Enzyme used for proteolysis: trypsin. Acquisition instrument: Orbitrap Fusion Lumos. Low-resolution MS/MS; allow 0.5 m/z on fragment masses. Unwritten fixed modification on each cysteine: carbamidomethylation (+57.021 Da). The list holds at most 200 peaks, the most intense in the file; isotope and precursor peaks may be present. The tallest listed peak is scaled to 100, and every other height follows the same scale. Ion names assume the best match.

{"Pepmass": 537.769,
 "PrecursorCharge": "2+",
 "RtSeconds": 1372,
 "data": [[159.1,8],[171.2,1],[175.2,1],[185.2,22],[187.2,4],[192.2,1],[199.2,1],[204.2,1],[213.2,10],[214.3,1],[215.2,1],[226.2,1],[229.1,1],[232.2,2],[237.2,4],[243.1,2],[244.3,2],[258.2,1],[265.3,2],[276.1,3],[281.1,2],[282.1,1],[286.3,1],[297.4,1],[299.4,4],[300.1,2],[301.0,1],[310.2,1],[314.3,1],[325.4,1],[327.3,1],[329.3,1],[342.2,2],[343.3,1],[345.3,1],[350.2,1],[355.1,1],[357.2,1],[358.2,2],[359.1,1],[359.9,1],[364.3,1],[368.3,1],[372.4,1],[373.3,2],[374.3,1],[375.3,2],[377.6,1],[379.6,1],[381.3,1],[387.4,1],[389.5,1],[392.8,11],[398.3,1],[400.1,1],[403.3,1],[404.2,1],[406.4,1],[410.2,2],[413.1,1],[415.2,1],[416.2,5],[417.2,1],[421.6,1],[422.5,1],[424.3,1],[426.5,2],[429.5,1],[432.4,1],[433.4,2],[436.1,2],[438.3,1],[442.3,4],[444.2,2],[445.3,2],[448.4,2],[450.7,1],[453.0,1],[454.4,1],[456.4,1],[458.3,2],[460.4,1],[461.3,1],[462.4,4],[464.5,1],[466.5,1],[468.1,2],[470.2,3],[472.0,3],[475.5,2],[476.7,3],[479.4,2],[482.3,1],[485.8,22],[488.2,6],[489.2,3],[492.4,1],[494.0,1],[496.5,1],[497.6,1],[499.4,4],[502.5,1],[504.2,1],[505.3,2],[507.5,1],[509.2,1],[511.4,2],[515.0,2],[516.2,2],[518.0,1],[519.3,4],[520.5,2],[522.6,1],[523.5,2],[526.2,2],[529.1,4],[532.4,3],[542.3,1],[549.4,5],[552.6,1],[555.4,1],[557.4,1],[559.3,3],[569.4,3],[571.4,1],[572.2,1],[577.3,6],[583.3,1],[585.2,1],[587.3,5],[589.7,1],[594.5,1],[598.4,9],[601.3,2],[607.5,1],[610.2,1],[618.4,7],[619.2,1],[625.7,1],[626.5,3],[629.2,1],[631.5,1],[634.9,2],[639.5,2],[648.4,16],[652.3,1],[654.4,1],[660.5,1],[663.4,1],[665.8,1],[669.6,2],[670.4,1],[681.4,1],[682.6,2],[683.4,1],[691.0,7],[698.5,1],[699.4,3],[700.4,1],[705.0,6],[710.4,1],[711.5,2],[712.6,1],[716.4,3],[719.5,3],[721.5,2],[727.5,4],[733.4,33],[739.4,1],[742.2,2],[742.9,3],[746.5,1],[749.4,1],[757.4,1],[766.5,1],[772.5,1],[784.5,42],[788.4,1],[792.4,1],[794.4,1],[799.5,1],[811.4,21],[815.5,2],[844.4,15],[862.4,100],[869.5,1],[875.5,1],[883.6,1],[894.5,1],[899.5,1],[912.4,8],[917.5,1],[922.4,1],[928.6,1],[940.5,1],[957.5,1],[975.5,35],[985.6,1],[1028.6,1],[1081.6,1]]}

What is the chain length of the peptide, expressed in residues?
A total of 9 residues.

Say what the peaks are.
185.2 -> a2, 213.2 -> b2, 276.1 -> y2, 488.2 -> y8^2, 601.3 -> y5-17, 618.4 -> y5, 619.2 -> y5 isotope, 716.4 -> y6-17, 733.4 -> y6, 844.4 -> y7-18, 862.4 -> y7, 975.5 -> y8

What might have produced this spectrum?
VLEDENVEK - 0.99